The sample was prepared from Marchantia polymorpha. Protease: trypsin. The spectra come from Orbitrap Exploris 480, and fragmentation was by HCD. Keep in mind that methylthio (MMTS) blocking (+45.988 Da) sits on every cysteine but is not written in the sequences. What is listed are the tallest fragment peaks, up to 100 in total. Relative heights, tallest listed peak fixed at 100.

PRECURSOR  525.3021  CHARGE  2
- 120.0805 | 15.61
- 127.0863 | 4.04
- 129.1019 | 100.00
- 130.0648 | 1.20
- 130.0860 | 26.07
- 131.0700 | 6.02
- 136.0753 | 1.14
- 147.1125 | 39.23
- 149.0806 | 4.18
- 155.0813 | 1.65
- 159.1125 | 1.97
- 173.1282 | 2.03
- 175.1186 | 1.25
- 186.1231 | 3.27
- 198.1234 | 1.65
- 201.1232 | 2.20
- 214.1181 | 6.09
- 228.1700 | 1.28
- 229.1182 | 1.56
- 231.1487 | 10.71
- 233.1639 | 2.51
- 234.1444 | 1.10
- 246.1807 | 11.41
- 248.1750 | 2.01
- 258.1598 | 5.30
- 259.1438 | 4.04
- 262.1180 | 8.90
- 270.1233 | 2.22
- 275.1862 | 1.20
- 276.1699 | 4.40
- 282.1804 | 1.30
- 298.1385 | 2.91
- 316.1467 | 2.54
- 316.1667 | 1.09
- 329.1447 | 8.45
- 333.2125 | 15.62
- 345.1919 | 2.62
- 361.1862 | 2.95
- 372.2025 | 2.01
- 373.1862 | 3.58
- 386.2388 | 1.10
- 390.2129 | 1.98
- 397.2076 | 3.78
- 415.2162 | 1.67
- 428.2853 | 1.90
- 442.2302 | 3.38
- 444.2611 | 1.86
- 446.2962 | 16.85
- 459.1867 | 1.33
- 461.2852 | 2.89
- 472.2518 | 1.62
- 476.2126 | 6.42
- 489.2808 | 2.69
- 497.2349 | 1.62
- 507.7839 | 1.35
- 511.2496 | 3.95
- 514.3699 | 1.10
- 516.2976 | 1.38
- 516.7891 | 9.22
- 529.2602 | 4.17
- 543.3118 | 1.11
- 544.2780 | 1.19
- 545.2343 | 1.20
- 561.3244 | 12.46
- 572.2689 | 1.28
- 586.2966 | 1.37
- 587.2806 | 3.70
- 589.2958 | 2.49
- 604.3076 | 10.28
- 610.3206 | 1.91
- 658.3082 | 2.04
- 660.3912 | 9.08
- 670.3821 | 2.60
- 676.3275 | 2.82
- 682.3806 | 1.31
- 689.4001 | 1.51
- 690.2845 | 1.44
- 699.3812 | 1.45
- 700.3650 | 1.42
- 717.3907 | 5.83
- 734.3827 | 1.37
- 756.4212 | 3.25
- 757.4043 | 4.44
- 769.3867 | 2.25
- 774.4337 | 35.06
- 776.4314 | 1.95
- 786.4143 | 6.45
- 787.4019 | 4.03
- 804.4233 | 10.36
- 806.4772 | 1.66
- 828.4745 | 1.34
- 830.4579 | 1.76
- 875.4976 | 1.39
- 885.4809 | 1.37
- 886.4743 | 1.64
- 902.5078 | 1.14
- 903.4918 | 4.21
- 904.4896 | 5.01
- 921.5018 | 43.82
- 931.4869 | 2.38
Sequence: KFNVDLSVK
Confidence in the match: 0.99
Lower-ranked matches: -
PTMs: none
Molecular formula: C48H80N12O14
Error: -1.9 ppm
Explained intensity: 83%
Backbone bonds with an ion: 8 of 8
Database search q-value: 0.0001
Species: Marchantia polymorpha
Neutral mass: 1048.590 Da
Ions assigned:
120.08	imm(F)
129.10	y1-H2O
130.09	y1-NH3
147.11	y1
173.13	LS-CO internal
186.12	NV-CO internal
201.12	LS internal
214.12	NV internal
228.17	y2-H2O
229.12	DL internal
246.18	y2
248.18	a2
258.16	b2-H2O
259.14	b2-NH3
262.12	FN internal
276.17	b2
298.14	DLS-H2O internal
316.15	DLS internal
329.14	NVD internal
333.21	y3
361.19	FNV internal
372.20	b3-H2O
373.19	b3-NH3
390.21	b3
415.22	VDLS internal
428.29	y4-H2O
442.23	NVDL internal
446.30	y4
461.29	a4
472.25	b4-NH3
476.21	FNVD internal
489.28	b4
516.30	precursor-H2O²⁺
516.79	precursor-NH3²⁺
543.31	y5-H2O
561.32	y5
586.30	b5-H2O
587.28	b5-NH3
604.31	b5
660.39	y6
689.40	a6
699.38	b6-H2O
700.37	b6-NH3
717.39	b6
756.42	y7-H2O
757.40	y7-NH3
774.43	y7
776.43	a7
786.41	b7-H2O
787.40	b7-NH3
804.42	b7
875.50	a8
885.48	b8-H2O
903.49	b8
921.50	y8